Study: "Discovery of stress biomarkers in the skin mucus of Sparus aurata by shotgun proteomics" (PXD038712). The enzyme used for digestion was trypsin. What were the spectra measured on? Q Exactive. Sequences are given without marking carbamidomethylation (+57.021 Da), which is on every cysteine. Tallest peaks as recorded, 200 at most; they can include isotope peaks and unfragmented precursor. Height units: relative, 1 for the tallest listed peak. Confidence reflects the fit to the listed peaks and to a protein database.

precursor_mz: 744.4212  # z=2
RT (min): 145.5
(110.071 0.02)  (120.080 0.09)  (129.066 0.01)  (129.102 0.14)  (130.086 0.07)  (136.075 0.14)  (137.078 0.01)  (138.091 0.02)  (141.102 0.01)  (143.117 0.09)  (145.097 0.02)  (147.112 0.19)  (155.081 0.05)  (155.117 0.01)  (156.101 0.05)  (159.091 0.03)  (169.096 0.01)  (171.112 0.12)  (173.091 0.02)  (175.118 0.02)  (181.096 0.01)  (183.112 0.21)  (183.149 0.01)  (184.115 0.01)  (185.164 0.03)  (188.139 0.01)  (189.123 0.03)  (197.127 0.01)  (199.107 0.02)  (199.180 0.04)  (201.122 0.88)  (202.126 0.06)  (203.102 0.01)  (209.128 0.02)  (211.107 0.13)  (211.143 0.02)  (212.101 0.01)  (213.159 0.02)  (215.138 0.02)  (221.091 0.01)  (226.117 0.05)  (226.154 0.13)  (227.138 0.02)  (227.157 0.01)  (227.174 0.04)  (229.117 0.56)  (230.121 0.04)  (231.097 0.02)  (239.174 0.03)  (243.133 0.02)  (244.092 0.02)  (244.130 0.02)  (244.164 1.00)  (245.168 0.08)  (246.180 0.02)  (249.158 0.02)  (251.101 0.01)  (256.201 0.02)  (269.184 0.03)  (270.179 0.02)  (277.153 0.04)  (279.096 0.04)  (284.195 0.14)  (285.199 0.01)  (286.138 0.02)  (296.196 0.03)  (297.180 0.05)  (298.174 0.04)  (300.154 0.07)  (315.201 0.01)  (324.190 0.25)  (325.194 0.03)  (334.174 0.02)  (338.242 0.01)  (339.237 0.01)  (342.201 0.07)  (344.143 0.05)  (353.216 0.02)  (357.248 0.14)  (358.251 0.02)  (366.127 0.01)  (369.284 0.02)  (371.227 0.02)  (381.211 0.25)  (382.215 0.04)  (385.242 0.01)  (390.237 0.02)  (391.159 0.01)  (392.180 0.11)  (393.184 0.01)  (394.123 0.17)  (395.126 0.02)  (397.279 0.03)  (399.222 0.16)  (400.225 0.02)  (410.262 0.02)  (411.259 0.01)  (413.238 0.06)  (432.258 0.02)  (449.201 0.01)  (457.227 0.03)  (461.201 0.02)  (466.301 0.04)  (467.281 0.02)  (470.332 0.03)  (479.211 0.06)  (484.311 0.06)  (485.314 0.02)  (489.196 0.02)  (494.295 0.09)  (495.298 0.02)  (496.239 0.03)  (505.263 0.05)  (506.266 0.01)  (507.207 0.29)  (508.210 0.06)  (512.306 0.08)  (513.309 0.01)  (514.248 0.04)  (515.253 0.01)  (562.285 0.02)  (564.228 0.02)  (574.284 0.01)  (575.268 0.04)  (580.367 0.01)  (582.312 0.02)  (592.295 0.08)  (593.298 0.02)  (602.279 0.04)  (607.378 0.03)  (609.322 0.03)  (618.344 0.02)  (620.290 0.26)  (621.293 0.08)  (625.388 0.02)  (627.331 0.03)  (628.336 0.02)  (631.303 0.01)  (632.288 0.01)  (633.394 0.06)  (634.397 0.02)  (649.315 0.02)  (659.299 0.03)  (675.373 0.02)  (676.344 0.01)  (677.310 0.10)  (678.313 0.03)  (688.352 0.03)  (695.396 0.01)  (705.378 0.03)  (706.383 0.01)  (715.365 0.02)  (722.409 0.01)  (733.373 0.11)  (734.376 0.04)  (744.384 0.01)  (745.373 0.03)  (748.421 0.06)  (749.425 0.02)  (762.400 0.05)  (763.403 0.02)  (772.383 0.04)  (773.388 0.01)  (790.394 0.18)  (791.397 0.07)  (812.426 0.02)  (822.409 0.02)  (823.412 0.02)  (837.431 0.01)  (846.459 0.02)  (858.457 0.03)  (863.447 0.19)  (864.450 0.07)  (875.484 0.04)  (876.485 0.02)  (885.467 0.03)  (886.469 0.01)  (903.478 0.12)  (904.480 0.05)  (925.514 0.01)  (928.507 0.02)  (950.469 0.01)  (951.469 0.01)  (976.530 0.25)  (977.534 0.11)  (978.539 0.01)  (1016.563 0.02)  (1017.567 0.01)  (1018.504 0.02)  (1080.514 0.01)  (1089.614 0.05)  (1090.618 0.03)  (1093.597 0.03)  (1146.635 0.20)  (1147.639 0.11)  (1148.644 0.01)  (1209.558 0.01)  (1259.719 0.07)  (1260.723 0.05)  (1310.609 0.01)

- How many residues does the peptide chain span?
  It has 13 residues.

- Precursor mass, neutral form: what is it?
  That works out to 1486.828 Da: (m/z − 1.00728) × 2.

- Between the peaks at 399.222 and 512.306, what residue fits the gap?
  For a gap of 113.084, the match is leucine or isoleucine (L/I), with residue mass 113.084.

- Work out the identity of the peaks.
  129.10 y1-H2O
130.09 y1-NH3
136.08 imm. Y
137.08 imm. Y iso1
143.12 LG-CO internal
147.11 y1
171.11 LG internal
183.15 IP-CO internal
185.16 VL-CO internal
199.18 LL-CO internal
201.12 a2
202.13 a2 iso1
211.11 b2-H2O
211.14 IP internal
213.16 VL internal
226.15 y2-H2O
227.14 y2-NH3
227.16 y2-H2O iso1
227.17 LL internal
229.12 b2
230.12 b2 iso1
244.16 y2
245.17 y2 iso1
249.16 YL-CO internal
251.10 DY-CO internal
270.18 VLG internal
277.15 YL internal
279.10 DY internal
284.20 LGL internal
285.20 LGL internal iso1
324.19 b3-H2O
325.19 b3-H2O iso1
339.24 y3-H2O
342.20 b3
344.14 LDD internal
357.25 y3
358.25 y3 iso1
371.23 a4
381.21 b4-H2O
382.22 b4-H2O iso1
390.24 YLI internal
392.18 DYL internal
393.18 DYL internal iso1
394.12 DDY internal
395.13 DDY internal iso1
397.28 LGLL internal
399.22 b4
400.23 b4 iso1
457.23 LLDD internal
470.33 y4
484.31 a5
485.31 a5 iso1
494.30 b5-H2O
495.30 b5-H2O iso1
505.26 DYLI internal
506.27 DYLI internal iso1
507.21 LDDY internal
508.21 LDDY internal iso1
512.31 b5
513.31 b5 iso1
607.38 b6-H2O
625.39 b6
633.39 y5
634.40 y5 iso1
722.41 b7-H2O
748.42 y6
749.43 y6 iso1
837.43 b8-H2O
863.45 y7
864.45 y7 iso1
976.53 y8
977.53 y8 iso1
978.54 y8 iso2
1018.50 b9
1089.61 y9
1090.62 y9 iso1
1146.64 y10
1147.64 y10 iso1
1148.64 y10 iso2
1259.72 y11
1260.72 y11 iso1

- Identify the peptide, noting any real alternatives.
  EVLGLLDDYLIPK
Match confidence: 99%
Also possible: -

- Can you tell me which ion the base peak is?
  The peak at m/z 244.164 belongs to y2, i.e. the last 2 residues (PK), charge 1+.

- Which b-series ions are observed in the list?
  b2, b3, b4, b5, b6 and b9.

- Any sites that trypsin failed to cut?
  The peptide contains none.

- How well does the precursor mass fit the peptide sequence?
  The error is -0.3 ppm relative to the theoretical m/z of 744.4214.